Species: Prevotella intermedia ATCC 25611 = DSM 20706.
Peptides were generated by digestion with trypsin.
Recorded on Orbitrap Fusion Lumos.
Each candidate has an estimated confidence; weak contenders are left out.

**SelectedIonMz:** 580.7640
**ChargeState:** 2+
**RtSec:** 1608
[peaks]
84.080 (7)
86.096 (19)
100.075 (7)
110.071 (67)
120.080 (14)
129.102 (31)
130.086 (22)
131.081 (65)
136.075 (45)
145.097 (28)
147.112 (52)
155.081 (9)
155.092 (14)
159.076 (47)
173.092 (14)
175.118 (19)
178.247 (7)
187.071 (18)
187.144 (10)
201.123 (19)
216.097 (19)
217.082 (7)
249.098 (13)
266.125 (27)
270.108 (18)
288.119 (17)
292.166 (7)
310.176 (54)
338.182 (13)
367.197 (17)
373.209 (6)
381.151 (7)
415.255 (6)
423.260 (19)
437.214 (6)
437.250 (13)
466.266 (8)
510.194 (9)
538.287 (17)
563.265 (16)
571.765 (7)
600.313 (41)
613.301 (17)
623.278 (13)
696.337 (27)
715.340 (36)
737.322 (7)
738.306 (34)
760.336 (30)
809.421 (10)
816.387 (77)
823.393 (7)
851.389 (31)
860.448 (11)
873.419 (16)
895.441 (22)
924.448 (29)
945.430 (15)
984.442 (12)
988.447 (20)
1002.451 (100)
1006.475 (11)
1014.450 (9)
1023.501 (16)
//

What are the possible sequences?
SAGETDYVYR - 99%

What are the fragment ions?
1002.45 (y8), 816.39 (y6), 131.08 (a2), 159.08 (b2), 136.08 (imm(Y)), 600.31 (y4), 715.34 (y5), 175.12 (y1), 216.10 (b3), 945.43 (y7), 437.25 (y3), 338.18 (y2), 984.44 (y8-H2O)
Another precursor seems to contribute: ATDIM(+15.99)M(+15.99)VGYK/2 at m/z 580.77, with 147.11 (y1), 173.09 (b2), 288.12 (b3), 310.18 (y2), 367.20 (y3), 466.27 (y4), 613.30 (y5), 760.34 (y6), 873.42 (y7), 988.45 (y8)